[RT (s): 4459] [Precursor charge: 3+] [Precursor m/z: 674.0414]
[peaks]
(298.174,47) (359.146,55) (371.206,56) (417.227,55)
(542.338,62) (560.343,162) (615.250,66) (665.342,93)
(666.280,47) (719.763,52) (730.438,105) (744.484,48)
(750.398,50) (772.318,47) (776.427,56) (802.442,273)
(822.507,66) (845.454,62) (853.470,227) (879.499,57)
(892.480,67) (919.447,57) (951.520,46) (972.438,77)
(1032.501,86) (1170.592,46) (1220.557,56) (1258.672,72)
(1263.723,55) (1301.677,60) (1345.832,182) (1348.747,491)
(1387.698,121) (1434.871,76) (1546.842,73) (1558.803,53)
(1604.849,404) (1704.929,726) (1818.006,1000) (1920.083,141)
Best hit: TTLTGLRPGTEYGIGVSAVK
Certainty: 0.90
Mods: none
Error: +1.1 ppm
Cleavages seen: 6 of 19
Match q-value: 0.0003
Protein match: Tenascin (TNC, P24821)
Species: Homo sapiens
Observed mass: 2019.102 Da
Peaks accounted for:
y6+	560.34
y8+ +GI	730.44
y15+	1546.84
y16++ +G	802.44
y17+ +T	1704.93
y18+ +L	1818.01
b4+	417.23
y6-H2O+	542.34
y19-NH3++	951.52
b3-H2O+	298.17
b9-H2O+	879.50
b13-H2O++	665.34
b15-H2O++	750.40

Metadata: Sample: Homo sapiens. The sample: material: esophageal biopsy. Peptides were generated by digestion with trypsin. The measurements were made on timsTOF Pro 2.